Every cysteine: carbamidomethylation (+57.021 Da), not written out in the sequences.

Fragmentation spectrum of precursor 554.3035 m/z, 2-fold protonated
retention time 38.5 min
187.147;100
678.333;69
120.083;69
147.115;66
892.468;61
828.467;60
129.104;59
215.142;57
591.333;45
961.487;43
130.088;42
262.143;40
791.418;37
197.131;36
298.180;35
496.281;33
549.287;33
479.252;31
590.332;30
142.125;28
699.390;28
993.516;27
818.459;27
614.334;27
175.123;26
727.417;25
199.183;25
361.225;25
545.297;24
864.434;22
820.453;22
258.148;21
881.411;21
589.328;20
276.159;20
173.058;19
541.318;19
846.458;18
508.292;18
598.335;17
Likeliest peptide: RGDVLGTFDK
Assignment confidence: firm
Mods: none
Elemental formula: C48H78N14O16
Calculated monoisotopic mass: 1106.5720 Da
Mass error: +18.4 ppm
Matched intensity: 32%
Bond coverage: 5 of 9
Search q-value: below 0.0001
Precursor neutral mass: 1106.592 Da
Stretches of unproven order: R1-L5
Fragment assignments: 120.083 is imm F, 129.104 is y1-H2O, 130.088 is y1-NH3, 147.115 is y1, 262.143 is y2, 541.318 is b5, 545.297 is precursor-H2O²⁺, 598.335 is b6, 699.390 is b7, 818.459 is a8, 846.458 is b8, 961.487 is b9

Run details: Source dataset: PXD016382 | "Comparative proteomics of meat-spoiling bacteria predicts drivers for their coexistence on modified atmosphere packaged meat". Sample conditions: material: bacterial cells; medium: meat simulation medium; time: exponential growth phase. Enzymatic digestion was performed using trypsin. Instrument used: Q Exactive HF-X. Fragmentation used: HCD.